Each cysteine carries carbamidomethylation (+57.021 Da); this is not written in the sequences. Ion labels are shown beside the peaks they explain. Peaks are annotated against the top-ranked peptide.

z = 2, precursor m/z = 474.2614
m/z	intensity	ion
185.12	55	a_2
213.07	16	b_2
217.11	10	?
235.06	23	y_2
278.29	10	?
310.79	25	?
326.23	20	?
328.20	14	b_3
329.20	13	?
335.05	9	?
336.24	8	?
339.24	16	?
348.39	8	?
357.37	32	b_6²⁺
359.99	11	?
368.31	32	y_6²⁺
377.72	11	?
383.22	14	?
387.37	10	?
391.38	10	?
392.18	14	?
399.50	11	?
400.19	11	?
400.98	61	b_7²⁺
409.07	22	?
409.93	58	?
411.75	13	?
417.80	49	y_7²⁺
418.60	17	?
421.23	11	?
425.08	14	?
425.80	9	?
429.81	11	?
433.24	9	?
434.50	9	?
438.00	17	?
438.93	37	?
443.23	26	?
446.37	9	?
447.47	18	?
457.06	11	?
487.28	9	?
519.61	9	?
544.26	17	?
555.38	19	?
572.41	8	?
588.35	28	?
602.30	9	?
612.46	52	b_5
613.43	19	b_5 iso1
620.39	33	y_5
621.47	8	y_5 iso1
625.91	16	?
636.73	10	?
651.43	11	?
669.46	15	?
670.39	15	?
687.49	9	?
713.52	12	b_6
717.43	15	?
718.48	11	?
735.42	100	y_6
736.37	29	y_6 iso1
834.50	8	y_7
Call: LVDRKTSE (99%)
Modifications: none
Calculated mass: 946.5084 Da
Intensity explained: 43%
Cleavages seen: 6 of 7
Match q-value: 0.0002
Protein: Switch-activating protein 1 (sap1, P40847)
Organism: Schizosaccharomyces pombe
Precursor neutral mass: 946.508 Da

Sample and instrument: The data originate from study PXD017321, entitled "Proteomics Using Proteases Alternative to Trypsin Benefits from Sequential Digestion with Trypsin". Species: Schizosaccharomyces pombe OY26. MS instrument: LTQ Orbitrap Elite | fragmentation: CID. Fragment masses are of low resolution, good to about 0.5 m/z.